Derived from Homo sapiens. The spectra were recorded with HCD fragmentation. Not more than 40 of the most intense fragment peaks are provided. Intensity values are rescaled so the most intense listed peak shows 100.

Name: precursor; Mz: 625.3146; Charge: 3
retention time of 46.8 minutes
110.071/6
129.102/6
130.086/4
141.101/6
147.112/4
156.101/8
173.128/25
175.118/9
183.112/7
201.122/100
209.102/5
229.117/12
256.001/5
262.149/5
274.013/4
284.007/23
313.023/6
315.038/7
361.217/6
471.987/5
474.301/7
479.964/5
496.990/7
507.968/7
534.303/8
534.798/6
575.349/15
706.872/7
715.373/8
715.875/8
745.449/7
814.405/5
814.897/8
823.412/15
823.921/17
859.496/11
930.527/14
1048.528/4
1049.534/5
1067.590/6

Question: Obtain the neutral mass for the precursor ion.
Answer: With 1.00728 as the proton mass, (m/z − 1.00728) × 3 = 1872.922 Da.

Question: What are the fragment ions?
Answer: 201.122 = a(2), 823.921 = y(15)^2+ isotope, 823.412 = y(15)^2+, 575.349 = y(5), 930.527 = y(9), 229.117 = b(2), 859.496 = y(8), 175.118 = y(1), 715.875 = y(13)^2+ isotope, 534.303 = y(10)^2+, 715.373 = y(13)^2+, 814.897 = y(15)-NH3^2+, 474.301 = y(4), 706.872 = y(13)-NH3^2+, 745.449 = y(7), 1067.590 = y(10), 110.071 = immonium H, 361.217 = y(3), 262.149 = y(2), 209.102 = internal HA, 814.405 = y(15)-H2O^2+

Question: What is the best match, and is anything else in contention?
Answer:
#1 DISETFNHANGLTLVSR (confidence 99%)

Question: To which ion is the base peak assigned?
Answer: mz=201.122; ion=a(2); description=the first 2 residues (DI), charge 1+, minus CO